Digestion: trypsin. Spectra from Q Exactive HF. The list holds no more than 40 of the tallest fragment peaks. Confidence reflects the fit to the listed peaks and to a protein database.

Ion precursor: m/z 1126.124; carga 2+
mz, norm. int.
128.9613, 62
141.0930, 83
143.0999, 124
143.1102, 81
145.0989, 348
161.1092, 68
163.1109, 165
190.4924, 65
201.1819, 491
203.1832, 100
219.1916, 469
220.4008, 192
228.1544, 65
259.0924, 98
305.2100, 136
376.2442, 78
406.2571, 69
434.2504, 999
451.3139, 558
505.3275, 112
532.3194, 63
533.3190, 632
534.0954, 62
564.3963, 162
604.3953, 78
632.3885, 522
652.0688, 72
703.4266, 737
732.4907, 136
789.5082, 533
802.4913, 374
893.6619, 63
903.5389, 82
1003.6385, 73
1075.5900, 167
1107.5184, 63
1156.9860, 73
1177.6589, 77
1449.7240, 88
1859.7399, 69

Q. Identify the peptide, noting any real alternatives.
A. (itraq8)-EVVAVTGDGTNDGPALK(itraq8) (fairly confident, 85%) / (itraq8)-Q(deam)VVAVTGDGTNDGPALK(itraq8) (doubtful, 5%)

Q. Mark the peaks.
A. b1+ at 434.2504, b4+ at 703.4266, b2+ at 533.3190, y1+ at 451.3139, y5+ at 789.5082, b3+ at 632.3885, b5+ at 802.4913, b8+ at 1075.5900, y2+ at 564.3963, cleaved tag at 305.2100, y4+ at 732.4907, a2+ at 505.3275, y12+ at 1449.7240, b6+ at 903.5389, a3+ at 604.3953, a1+ at 406.2571

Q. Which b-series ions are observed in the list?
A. b1, b2, b3, b4, b5, b6 and b8.

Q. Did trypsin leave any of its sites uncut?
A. Zero.